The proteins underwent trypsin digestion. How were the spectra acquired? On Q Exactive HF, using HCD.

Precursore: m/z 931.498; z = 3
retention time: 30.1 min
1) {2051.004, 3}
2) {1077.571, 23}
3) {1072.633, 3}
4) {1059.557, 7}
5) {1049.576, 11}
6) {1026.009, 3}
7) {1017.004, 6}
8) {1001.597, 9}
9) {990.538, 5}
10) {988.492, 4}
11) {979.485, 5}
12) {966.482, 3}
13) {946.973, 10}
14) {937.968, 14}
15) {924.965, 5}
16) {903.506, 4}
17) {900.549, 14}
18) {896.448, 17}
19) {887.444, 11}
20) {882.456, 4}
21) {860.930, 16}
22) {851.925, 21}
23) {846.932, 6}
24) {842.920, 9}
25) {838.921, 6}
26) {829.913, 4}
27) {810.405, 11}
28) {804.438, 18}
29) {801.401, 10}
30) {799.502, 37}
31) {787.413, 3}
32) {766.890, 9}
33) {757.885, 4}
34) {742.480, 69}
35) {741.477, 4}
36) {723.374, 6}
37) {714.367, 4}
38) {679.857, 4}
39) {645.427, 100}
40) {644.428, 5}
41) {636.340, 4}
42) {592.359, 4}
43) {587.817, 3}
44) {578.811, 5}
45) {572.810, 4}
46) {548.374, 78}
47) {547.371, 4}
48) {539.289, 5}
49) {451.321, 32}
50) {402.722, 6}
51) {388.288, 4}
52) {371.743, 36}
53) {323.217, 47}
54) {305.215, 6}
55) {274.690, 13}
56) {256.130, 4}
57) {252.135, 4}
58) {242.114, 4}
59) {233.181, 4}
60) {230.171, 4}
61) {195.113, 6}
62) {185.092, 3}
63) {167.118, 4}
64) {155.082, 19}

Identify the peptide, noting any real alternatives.
[TMTpro]-MRPDVSSPPSSSSTATTGPPPK[TMTpro] [0.99]

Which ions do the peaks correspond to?
155.082 is GP internal; 167.118 is PP-CO internal; 185.092 is SP internal; 195.113 is PP internal; 252.135 is GPP internal; 256.130 is TGP internal; 274.690 is y2^2; 305.215 is tag ion; 323.217 is y3^2; 371.743 is y4^2; 402.722 is b4^2; 451.321 is y1; 539.289 is b7^2; 548.374 is y2; 578.811 is b8-H2O^2; 587.817 is b8^2; 592.359 is b2; 636.340 is b9^2; 645.427 is y3; 679.857 is b10^2; 714.367 is b11-H2O^2; 723.374 is b11^2; 742.480 is y4; 757.885 is b12-H2O^2; 766.890 is b12^2; 787.413 is b4-NH3; 799.502 is y5; 801.401 is b13-H2O^2; 804.438 is b4; 810.405 is b13^2; 851.925 is b14-H2O^2; 860.930 is b14^2; 887.444 is b15-H2O^2; 896.448 is b15^2; 900.549 is y6; 903.506 is b5; 937.968 is b16-H2O^2; 946.973 is b16^2; 988.492 is b17-H2O^2; 990.538 is b6; 1001.597 is y7; 1017.004 is b18-H2O^2; 1026.009 is b18^2; 1049.576 is a7; 1059.557 is b7-H2O; 1072.633 is y8; 1077.571 is b7; 2051.004 is b18

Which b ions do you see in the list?
b2, b4, b5, b6, b7, b8, b9, b10, b11, b12, b13, b14, b15, b16 and b18.

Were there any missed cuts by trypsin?
It has none.